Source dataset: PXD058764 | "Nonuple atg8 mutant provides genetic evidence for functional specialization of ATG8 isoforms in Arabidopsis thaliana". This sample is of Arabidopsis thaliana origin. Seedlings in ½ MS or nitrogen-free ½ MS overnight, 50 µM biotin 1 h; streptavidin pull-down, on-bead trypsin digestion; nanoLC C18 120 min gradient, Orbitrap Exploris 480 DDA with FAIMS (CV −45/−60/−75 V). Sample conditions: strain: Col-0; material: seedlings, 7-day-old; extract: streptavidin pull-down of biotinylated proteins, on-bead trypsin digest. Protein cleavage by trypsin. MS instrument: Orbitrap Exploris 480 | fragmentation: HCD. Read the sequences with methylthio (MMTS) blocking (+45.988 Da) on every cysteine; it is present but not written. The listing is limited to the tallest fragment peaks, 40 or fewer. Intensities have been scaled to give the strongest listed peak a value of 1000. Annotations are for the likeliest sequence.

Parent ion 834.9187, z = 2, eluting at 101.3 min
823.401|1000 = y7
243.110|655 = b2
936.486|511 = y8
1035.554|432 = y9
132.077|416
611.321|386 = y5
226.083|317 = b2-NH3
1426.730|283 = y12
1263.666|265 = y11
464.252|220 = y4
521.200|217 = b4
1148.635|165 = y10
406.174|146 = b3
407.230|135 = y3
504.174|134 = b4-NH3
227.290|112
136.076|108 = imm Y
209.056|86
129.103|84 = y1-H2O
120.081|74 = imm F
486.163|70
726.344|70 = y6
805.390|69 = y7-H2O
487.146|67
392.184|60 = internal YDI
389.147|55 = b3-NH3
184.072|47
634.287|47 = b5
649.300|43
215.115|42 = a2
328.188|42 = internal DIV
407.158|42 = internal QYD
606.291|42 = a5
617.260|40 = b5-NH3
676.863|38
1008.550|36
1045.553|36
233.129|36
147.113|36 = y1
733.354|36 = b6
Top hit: NQYDIVLPDFGPYK
Confidence in the match: confident
Other contenders: none
Modified residues: none
Formula: C79H113N17O23
Calculated mass: 1667.8195 Da
Mass error: +2.0 ppm
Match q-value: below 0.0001
Order not shown by the fragments: N1-Q2, P12-Y13